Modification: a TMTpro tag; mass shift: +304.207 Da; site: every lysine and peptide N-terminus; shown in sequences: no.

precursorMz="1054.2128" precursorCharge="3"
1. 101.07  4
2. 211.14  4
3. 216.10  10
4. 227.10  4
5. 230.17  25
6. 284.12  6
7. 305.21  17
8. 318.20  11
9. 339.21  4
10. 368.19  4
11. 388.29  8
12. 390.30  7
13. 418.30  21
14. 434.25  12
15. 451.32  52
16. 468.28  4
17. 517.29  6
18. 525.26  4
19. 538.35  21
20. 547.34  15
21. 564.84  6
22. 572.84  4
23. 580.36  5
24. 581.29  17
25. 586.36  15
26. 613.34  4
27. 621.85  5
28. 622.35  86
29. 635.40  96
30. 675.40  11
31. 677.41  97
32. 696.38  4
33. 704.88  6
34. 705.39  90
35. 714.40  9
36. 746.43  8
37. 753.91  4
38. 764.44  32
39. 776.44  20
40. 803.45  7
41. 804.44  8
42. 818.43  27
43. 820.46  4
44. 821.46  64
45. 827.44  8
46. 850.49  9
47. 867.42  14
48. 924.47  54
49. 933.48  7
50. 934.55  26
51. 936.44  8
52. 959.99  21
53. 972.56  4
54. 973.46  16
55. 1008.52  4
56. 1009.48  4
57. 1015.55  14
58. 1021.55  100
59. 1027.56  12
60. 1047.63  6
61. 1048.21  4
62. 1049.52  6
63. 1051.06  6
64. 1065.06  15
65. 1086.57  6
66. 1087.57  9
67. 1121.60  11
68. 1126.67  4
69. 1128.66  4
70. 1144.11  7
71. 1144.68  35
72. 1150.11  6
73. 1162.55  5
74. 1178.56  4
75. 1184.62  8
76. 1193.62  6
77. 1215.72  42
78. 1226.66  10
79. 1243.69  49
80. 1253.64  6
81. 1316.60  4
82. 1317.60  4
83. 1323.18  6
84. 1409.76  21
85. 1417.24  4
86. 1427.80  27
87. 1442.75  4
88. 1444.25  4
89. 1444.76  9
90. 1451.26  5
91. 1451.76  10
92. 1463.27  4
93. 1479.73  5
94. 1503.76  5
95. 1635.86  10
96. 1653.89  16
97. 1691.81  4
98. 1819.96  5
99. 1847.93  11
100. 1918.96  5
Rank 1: LEQTPVRDPS(+79.97)PEPDAPLLGSPEK, probability 99%
Mass error: -5.8 ppm | Matched intensity: 73% | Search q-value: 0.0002 | Order not shown by the fragments: P5-V6, P9-S10, P11-E12, P13-D14
Annotation:
* 101.07 = immonium Q
* 211.14 = internal-PL
* 227.10 = internal-PE
* 284.12 = internal-PDA
* 305.21 = tag ion
* 339.21 = y3++
* 390.30 = a1
* 418.30 = b1
* 451.32 = y1
* 468.28 = internal-PLLGS
* 547.34 = b2
* 564.84 = b7++
* 572.84 = y8++
* 580.36 = y2
* 613.34 = b8-H2O++
* 622.35 = b8++
* 675.40 = b3
* 677.41 = y3
* 705.39 = b10-H3PO4++
* 714.40 = y11++
* 746.43 = y4-H2O
* 753.91 = b11-H3PO4++
* 764.44 = y4
* 776.44 = b4
* 803.45 = y5-H2O
* 804.44 = y5-NH3
* 818.43 = b12-H3PO4++
* 821.46 = y5
* 867.42 = b12++
* 924.47 = b14-H3PO4++
* 934.55 = y6
* 959.99 = b15-H3PO4++
* 972.56 = b6
* 973.46 = b14++
* 1008.52 = b16-H3PO4++
* 1021.55 = prec-H3PO4+++
* 1047.63 = y7
* 1048.21 = prec-H2O+++
* 1065.06 = b17-H3PO4++
* 1121.60 = b18-H3PO4++
* 1126.67 = y8-H2O
* 1128.66 = b7
* 1144.11 = y19-H3PO4++
* 1144.68 = y8
* 1150.11 = b19-H3PO4++
* 1193.62 = b20-H3PO4++
* 1215.72 = y9
* 1226.66 = b8-NH3
* 1243.69 = b8
* 1323.18 = y22-H3PO4++
* 1409.76 = b10-H3PO4
* 1427.80 = y11
* 1635.86 = b12-H3PO4
* 1653.89 = y13
* 1819.96 = y15-H3PO4
* 1847.93 = b14-H3PO4
* 1918.96 = b15-H3PO4

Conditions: The sample: fraction: 5. Digestion: trypsin. Fragmented using HCD.